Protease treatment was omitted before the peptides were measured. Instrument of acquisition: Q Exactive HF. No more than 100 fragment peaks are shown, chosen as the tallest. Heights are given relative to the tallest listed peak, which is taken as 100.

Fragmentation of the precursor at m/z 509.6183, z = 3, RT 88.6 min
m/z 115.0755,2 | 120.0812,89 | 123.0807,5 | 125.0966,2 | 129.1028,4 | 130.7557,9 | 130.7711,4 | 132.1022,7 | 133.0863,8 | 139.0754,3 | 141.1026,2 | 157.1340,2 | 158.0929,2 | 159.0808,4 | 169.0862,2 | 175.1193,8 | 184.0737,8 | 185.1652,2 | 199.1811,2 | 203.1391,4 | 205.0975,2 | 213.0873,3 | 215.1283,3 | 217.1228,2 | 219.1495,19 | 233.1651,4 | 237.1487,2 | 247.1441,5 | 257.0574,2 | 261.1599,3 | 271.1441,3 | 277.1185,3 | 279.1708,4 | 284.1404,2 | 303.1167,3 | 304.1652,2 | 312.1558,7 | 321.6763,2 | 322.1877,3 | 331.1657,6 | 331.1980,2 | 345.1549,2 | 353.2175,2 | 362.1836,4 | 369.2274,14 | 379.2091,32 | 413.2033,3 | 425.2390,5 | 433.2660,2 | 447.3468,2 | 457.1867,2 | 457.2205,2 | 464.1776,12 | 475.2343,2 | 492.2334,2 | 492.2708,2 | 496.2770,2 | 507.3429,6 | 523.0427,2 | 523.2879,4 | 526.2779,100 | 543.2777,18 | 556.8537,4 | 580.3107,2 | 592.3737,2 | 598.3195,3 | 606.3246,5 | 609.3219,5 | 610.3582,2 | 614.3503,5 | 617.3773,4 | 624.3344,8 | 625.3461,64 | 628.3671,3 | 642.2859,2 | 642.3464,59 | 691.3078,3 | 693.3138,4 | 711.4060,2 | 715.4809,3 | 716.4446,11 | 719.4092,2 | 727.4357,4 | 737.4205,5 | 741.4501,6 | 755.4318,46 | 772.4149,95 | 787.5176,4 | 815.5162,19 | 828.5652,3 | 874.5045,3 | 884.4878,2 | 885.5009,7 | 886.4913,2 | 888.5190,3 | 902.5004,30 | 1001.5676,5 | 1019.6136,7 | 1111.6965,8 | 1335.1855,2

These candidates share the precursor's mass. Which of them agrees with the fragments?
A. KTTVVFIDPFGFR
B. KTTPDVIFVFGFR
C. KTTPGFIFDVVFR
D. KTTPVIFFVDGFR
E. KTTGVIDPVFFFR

Option B: KTTPDVIFVFGFR.

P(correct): 99%
What each peak is: y_1 at 175.1193, y_2 at 322.1877, y_3 at 379.2091, y_4 at 526.2779, y_5 at 625.3461, y_6 at 772.4149, y_7 at 885.5009, b_3 at 331.1980, b_5 at 543.2777, b_6 at 642.3464, b_6++ at 321.6763, b_7 at 755.4318, b_8 at 902.5004, b_9 at 1001.5676, y_1-NH3 at 158.0929, y_3-NH3 at 362.1836, b_6-H2O at 624.3344, b_7-H2O at 737.4205, b_8-H2O at 884.4878, a_6 at 614.3503, a_7 at 727.4357, a_8 at 874.5045, FG internal at 205.0975, PD internal at 213.0873, FV-CO internal at 219.1495, IF-CO internal at 233.1651, FV internal at 247.1441, IF internal at 261.1599, VFG internal at 304.1652, PDV internal at 312.1558, TPDV internal at 413.2033, PDVI internal at 425.2390, imm F at 120.0812